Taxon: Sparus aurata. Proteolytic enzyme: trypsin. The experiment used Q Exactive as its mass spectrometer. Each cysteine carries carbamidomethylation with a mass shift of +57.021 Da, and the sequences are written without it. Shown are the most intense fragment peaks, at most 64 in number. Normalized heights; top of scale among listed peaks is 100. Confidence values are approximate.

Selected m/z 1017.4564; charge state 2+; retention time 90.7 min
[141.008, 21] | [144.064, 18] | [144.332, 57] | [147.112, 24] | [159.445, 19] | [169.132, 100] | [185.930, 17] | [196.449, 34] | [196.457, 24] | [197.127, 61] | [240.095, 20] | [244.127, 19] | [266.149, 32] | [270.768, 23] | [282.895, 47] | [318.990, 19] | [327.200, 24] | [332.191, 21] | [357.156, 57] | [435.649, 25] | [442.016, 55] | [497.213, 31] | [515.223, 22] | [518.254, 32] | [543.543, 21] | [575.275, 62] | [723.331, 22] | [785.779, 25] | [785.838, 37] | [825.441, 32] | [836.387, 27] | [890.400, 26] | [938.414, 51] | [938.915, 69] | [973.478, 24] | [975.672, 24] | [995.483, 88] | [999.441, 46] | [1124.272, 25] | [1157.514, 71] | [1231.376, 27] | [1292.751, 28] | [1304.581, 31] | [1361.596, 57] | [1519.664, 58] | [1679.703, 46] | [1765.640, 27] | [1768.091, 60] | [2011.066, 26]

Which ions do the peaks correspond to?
{"y1": 147.112, "y2-NH3": 244.127, "y3": 332.191, "int PVC": 357.156, "b5-H2O": 497.213, "b5": 515.223, "y5": 518.254, "y6": 575.275, "y8": 836.387, "y18^2": 938.414, "y18^2 13C": 938.915, "y9": 999.441, "y11": 1157.514, "y12": 1304.581, "y13": 1361.596, "y15": 1519.664, "y16": 1679.703}

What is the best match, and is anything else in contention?
SAPVCGTGFSAYNFGGEANK
Confidence: secure